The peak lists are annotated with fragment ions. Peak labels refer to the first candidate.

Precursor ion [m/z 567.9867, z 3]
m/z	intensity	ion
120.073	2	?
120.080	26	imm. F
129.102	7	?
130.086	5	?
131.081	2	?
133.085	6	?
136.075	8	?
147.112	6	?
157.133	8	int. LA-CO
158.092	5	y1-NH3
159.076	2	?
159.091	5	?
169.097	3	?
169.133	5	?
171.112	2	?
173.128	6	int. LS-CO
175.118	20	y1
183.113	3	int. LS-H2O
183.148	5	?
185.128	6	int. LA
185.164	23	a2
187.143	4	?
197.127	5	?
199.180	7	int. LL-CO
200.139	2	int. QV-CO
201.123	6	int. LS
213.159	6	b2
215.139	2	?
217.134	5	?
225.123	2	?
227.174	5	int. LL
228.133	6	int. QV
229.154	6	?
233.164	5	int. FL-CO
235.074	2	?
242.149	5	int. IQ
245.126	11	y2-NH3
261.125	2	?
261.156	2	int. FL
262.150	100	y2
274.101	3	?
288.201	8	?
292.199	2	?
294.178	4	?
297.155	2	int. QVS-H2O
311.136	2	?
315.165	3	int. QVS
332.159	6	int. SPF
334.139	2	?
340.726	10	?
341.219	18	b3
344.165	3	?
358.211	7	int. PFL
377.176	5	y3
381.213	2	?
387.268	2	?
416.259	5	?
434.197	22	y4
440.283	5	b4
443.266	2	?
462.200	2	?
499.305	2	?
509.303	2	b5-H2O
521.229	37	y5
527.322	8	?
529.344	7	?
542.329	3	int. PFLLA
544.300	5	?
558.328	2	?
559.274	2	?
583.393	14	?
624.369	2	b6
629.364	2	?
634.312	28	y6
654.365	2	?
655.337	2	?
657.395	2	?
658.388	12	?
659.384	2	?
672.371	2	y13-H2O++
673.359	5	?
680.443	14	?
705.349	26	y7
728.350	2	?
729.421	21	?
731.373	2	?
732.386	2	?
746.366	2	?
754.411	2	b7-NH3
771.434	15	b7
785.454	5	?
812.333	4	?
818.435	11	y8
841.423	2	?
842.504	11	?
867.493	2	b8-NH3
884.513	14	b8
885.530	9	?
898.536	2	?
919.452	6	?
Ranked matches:
1. VIQVSPFLLALSGN[Deamidated]SR	confident
PTMs: deamidation on N14 | Calculated monoisotopic mass: 1700.9461 Da | Error: -4.6 ppm | Backbone bonds with an ion: 13 of 15 | Organism: Homo sapiens | Neutral mass: 1700.938 Da

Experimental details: The sample was sourced from Homo sapiens. The sample: run type: fraction series; strain: HEK293; material: cells; dose: 1 mg peptide; fraction: 03. Proteolytic enzyme: trypsin. Fragmentation = HCD.